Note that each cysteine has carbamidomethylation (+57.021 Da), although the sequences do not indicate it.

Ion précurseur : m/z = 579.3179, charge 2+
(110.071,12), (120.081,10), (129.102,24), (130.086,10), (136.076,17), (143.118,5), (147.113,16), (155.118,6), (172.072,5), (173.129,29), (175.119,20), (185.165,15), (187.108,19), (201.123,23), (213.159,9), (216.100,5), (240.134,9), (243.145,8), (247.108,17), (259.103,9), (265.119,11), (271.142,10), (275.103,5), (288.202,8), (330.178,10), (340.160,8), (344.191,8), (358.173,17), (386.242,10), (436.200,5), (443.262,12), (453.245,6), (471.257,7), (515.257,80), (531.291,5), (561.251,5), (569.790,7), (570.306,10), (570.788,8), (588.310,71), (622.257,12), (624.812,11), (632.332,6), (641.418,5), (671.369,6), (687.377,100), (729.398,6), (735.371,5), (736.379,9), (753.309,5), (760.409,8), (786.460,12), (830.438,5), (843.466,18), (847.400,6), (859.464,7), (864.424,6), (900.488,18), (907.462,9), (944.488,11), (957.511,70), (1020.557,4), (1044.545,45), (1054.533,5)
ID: LSGGGVVGENIR [0.99]
PTMs: none
Elemental formula: C48H84N16O17
Monoisotopic mass: 1156.6200 Da
Share of listed intensity explained: 50%
Observed mass: 1156.621 Da
Residues the ladder does not order: G5-V6, E9-N10
Explained peaks:
175.119  y1
288.202  y2
531.291  y4
588.310  y5
687.377  y6
344.191  y6²⁺
843.466  y8
900.488  y9
957.511  y10
1044.545  y11
201.123  b2
471.257  b6
240.134  b3-H2O
453.245  b6-H2O
173.129  a2
443.262  a6
570.306  parent-H2O²⁺
172.072  internal-GGG
259.103  internal-SGGG
271.142  internal-GGGV

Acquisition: Organism: Scophthalmus maximus. Experimental condition: material: liver lipid droplets; time: 48 hours post-injection; treatment: PBS injection (control). Peptides were produced with trypsin as the protease. Instrument: Q Exactive HF; fragmentation: HCD.